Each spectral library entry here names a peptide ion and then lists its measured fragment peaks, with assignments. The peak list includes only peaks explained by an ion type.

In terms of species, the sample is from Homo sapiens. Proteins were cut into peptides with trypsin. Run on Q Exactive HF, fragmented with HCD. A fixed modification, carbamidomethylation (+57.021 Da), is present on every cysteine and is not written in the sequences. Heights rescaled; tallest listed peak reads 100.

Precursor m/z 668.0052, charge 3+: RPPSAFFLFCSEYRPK
120.081 | 100.0 <immonium F>
129.103 | 10.7 <y1-H2O>
133.044 | 9.6 <immonium C(cam)>
136.076 | 51.1 <immonium Y>
147.113 | 11.1 <y1>
402.215 | 6.6 <b7(2+)>
458.755 | 10.5 <b8(2+)>
470.222 | 10.0 <y7(2+)>
509.289 | 8.2 <b5>
543.760 | 7.7 <y8(2+)>
563.331 | 18.6 <y4>
656.355 | 33.9 <b6>
692.372 | 12.6 <y5>
775.431 | 11.5 <a7>
779.406 | 42.4 <y6>
803.422 | 56.9 <b7>
888.508 | 18.0 <a8>
916.508 | 45.9 <b8>
939.438 | 56.1 <y7>
1063.580 | 15.9 <b9>
1086.505 | 36.1 <y8>
1199.594 | 7.9 <y9>
Conf.: confident

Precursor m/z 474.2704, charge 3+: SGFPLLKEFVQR
120.081 | 100.0 <immonium F>
145.061 | 4.9 <b2>
175.120 | 7.4 <y1>
183.149 | 30.0 <int. PL-CO>
211.144 | 28.4 <int. PL>
242.188 | 5.4 <int. LK>
292.130 | 2.6 <b3>
303.178 | 3.8 <y2>
324.229 | 4.3 <int. PLL>
377.228 | 16.6 <y9(3+)>
402.245 | 3.6 <y3>
403.730 | 2.6 <y6(2+)>
460.272 | 8.6 <y7(2+)>
516.817 | 16.6 <y8(2+)>
549.313 | 18.6 <y4>
565.339 | 49.2 <y9(2+)>
638.874 | 3.1 <y10(2+)>
660.355 | 2.4 <y5-H2O>
678.356 | 37.0 <y5>
806.455 | 34.1 <y6>
919.532 | 37.3 <y7>
1032.609 | 10.6 <y8>
Conf.: confident

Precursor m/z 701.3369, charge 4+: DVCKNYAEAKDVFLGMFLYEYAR
120.081 | 100.0 <immonium F>
133.043 | 3.5 <immonium C(cam)>
136.076 | 33.6 <immonium Y>
175.120 | 13.5 <y1>
187.107 | 8.7 <a2>
215.102 | 6.3 <b2>
233.164 | 15.5 <int. FL-CO>
246.156 | 7.4 <y2>
249.160 | 10.8 <int. LY-CO>
261.160 | 6.0 <int. FL>
265.117 | 5.2 <int. YE-CO>
277.156 | 3.1 <int. LY>
289.132 | 7.4 <int. CK>
293.113 | 9.9 <int. YE>
351.167 | 8.3 <y5(2+)>
362.171 | 3.2 <int. DVF>
375.134 | 8.6 <b3>
392.194 | 6.1 <y3-NH3>
409.220 | 39.9 <y3>
520.251 | 3.6 <y4-H2O>
538.262 | 64.8 <y4>
617.271 | 6.4 <b5>
683.321 | 3.1 <y5-H2O>
684.302 | 6.7 <y5-NH3>
697.329 | 2.5 <b12(2+)>
770.856 | 8.0 <b13(2+)>
780.335 | 12.0 <b6>
814.407 | 75.4 <y6>
846.904 | 3.0 <b15-H2O(2+)>
847.406 | 7.2 <b15-NH3(2+)>
851.372 | 8.4 <b7>
855.911 | 15.1 <b15(2+)>
912.423 | 3.2 <b16-H2O(2+)>
921.440 | 10.4 <b16(2+)>
961.478 | 35.1 <y7>
980.414 | 13.4 <b8>
994.967 | 3.5 <b17(2+)>
995.460 | 7.9 <b17(2+) iso1>
1179.548 | 2.7 <b10>
1393.648 | 2.8 <b12>
Conf.: confident

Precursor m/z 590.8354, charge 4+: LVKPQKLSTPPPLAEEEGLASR
173.129 | 9.0 <int. LS-CO>
175.119 | 40.9 <y1>
185.165 | 27.9 <a2>
201.088 | 9.8 <int. AE>
201.124 | 7.9 <int. LS>
213.161 | 20.2 <b2>
241.083 | 20.7 <int. EE-H2O>
259.094 | 19.6 <int. EE>
262.152 | 20.6 <y2>
333.187 | 48.1 <y3>
364.897 | 27.1 <b10(3+)>
397.250 | 17.9 <b11(3+)>
405.251 | 6.8 <int. PPPL>
446.275 | 18.6 <y4>
503.294 | 100.0 <y5>
546.849 | 6.9 <b10(2+)>
595.375 | 9.6 <b11(2+)>
614.327 | 7.1 <y6-H2O>
632.338 | 55.4 <y6>
700.438 | 29.7 <b13(2+)>
735.956 | 15.4 <b14(2+)>
743.366 | 15.3 <y7-H2O>
761.378 | 52.5 <y7>
800.488 | 8.5 <b15(2+)>
864.999 | 8.5 <b16(2+)>
890.424 | 22.9 <y8>
961.468 | 14.6 <y9>
Conf.: confident